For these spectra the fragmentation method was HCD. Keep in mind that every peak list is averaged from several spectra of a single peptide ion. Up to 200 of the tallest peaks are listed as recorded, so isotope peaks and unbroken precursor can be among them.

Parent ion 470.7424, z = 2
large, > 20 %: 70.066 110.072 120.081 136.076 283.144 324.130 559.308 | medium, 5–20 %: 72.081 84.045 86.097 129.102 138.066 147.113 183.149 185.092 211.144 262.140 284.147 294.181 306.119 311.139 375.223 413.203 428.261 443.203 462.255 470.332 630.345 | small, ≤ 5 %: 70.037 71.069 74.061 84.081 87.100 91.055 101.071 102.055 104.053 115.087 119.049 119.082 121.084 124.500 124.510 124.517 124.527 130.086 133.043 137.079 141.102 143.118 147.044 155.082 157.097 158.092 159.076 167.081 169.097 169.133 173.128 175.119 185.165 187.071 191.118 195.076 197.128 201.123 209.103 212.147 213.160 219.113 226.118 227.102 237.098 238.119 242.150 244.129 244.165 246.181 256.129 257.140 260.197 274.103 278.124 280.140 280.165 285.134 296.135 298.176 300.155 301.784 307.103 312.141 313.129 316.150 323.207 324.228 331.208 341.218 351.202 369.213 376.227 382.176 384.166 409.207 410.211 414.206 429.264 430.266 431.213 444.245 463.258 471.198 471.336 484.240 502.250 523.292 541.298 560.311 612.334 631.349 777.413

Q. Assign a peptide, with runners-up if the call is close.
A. YFAPSLDK, probability 99%

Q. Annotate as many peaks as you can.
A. imm(P) at 70.066; imm(P) M+1 at 71.069; imm(K-NH3) at 84.081; imm(L/I) at 86.097; imm(L/I) M+1 at 87.100; imm(F) at 120.081; imm(F) M+1 at 121.084; y1-H2O at 129.102; y1-NH3 at 130.086; imm(Y) at 136.076; imm(Y) M+1 at 137.079; internal AP-CO at 141.102; y1 at 147.113; internal PS-CO at 157.097; internal PS-H2O at 167.081; internal AP at 169.097; internal SL-CO at 173.128; internal PS at 185.092; internal FA-CO at 191.118; internal SL at 201.123; internal FA at 219.113; internal APS-H2O at 238.119; y2-H2O at 244.129; internal APS at 256.129; y2 at 262.140; internal PSL-H2O at 280.165; a2 at 283.144; a2 M+1 at 284.147; internal PSL at 298.176; b2 at 311.139; b2 M+1 at 312.141; internal SLD at 316.150; internal APSL at 369.213; y3 at 375.223; y3 M+1 at 376.227; b3 at 382.176; internal PSLD at 413.203; internal PSLD M+1 at 414.206; y4-H2O at 444.245; y4 at 462.255; y4 M+1 at 463.258; y5-H2O at 541.298; y5 at 559.308; y5 M+1 at 560.311; y6-H2O at 612.334; y6 at 630.345; y6 M+1 at 631.349; y7 at 777.413

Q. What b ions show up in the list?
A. b2 and b3.

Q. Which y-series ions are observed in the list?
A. y1, y2, y3, y4, y5, y6 and y7.

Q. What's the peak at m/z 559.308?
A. mz=559.308; ion=y5; description=the last 5 residues (PSLDK), charge 1+